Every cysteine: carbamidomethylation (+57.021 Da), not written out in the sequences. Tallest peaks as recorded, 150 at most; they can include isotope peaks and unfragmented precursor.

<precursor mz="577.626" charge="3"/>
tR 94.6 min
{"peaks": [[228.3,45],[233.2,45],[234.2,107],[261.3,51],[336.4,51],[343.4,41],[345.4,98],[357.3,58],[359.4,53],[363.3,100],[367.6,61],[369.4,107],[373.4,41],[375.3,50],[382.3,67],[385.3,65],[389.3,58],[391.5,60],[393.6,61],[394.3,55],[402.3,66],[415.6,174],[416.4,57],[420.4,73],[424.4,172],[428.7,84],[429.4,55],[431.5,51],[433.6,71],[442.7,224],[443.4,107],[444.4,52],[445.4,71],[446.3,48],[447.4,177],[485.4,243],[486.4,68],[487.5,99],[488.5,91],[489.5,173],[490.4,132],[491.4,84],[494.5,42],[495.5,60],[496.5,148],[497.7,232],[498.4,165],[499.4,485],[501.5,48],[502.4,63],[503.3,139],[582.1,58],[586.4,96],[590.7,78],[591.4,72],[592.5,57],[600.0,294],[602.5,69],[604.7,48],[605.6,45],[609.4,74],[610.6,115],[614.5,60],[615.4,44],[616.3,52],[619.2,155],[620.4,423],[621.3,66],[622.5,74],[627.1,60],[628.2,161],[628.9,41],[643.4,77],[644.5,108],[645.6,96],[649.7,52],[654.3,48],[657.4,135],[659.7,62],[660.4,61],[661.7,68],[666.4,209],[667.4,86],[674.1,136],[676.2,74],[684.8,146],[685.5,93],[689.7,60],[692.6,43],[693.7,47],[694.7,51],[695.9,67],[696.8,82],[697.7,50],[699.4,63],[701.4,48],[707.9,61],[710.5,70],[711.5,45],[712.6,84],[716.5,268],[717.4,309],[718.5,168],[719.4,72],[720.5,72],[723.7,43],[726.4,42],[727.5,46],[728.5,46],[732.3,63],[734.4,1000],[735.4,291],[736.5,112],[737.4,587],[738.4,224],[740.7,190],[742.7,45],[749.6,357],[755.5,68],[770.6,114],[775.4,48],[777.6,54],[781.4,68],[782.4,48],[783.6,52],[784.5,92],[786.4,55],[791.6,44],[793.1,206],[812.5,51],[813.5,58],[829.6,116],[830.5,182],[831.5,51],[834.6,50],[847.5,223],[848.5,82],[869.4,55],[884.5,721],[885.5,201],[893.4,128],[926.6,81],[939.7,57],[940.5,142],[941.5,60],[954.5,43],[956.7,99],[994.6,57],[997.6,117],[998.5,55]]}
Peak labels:
234.2,y2
363.3,y3
620.4,y6
734.4,y7
847.5,y8
424.4,y8++
994.6,y9
503.3,b5
666.4,b6
737.4,b7
369.4,b7++
884.5,b8
442.7,b8++
997.6,b9
499.4,b9++
600.0,b11++
684.8,b13++
749.6,b14++
717.4,y7-NH3
793.1,b15++ or y15-H2O++
621.3,y6 isotope
667.4,b6 isotope
718.5,y7-NH3 isotope
735.4,y7 isotope
738.4,b7 isotope
848.5,y8 isotope
885.5,b8 isotope
998.5,b9 isotope
Best hit: KSDTAYAFLNSGLESK (99%)
Elemental formula: C76H119N19O27; Bonds covered: 9 of 15; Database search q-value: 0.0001; Species: Bdellovibrio bacteriovorus; Stretches of unproven order: K1-A5, G12-L13, S15-K16

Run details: Experimental condition: organism: Bdellovibrio bacteriovorus; material: cells; extract: sucrose gradient top fraction (soluble cytosolic proteins); method: LTQ Orbitrap Velos, CID, 120 min stepped gradient. enzyme=trypsin. Fragmentation was done with CID. Fragment m/z values are accurate only to about 0.5.